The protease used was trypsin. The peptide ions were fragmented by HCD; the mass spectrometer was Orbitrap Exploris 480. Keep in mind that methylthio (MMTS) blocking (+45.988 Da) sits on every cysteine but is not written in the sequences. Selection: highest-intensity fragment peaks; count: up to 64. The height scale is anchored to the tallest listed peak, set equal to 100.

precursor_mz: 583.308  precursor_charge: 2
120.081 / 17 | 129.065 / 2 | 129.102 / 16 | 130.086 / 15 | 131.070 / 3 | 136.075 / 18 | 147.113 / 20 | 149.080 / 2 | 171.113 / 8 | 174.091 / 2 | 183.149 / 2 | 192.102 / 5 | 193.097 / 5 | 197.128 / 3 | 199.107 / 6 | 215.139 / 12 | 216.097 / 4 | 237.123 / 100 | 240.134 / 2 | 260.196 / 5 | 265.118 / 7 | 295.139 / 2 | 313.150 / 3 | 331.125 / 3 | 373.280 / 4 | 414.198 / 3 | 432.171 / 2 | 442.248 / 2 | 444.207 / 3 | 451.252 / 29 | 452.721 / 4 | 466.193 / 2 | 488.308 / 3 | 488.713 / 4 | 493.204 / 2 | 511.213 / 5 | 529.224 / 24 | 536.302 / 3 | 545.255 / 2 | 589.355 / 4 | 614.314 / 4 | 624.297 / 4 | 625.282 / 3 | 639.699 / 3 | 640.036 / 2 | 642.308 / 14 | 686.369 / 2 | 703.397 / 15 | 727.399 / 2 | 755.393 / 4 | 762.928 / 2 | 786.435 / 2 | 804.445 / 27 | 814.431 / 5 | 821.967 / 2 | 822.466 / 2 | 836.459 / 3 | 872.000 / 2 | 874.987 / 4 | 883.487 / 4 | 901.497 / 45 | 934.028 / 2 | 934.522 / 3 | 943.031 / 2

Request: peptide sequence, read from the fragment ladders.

Neutral mass 1164.601 Da (precursor m/z 583.308, 2+).

Take water plus a proton (19.018) as the start and read the y series from the C-terminus:
y1 147.113: +128.095 = K
y2 260.196: +113.083 = L/I
y3 373.280: +113.084 = L/I
y4 488.308: +115.028 = D
y5 589.355: +101.047 = T
y6 703.397: +114.042 = N
y7 804.445: +101.048 = T
y8 901.497: +97.052 = P
Beyond the last y ion, up to the whole peptide (MH+): 264.11 = maybe T + Y; order not shown

From these steps alone: [gap 264.11]PTNTDLLK. Each L may be isoleucine.

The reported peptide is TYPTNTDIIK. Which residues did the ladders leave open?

- TY: calculated 264.111, observed 264.11
The peptide's calculated mass is 1164.603 Da.

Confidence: 99%
Matched peaks:
237.12,a(2)
901.50,y(8)
451.25,y(8)++
804.45,y(7)
529.22,internal PTNTD
147.11,y(1)
136.08,imm. Y
129.10,y(1)-H2O
130.09,y(1)-NH3
703.40,y(6)
642.31,internal PTNTDI
171.11,internal PT-CO
265.12,b(2)
199.11,internal PT
260.20,y(2)
373.28,y(3)
883.49,y(8)-H2O
589.36,y(5)
216.10,internal TN
488.31,y(4)
444.21,internal NTDI
331.13,internal NTD
414.20,internal PTNT
313.15,internal PTN
432.17,internal TNTD
786.44,y(7)-H2O
442.25,y(8)-H2O++
295.14,internal PTN-H2O
686.37,y(6)-NH3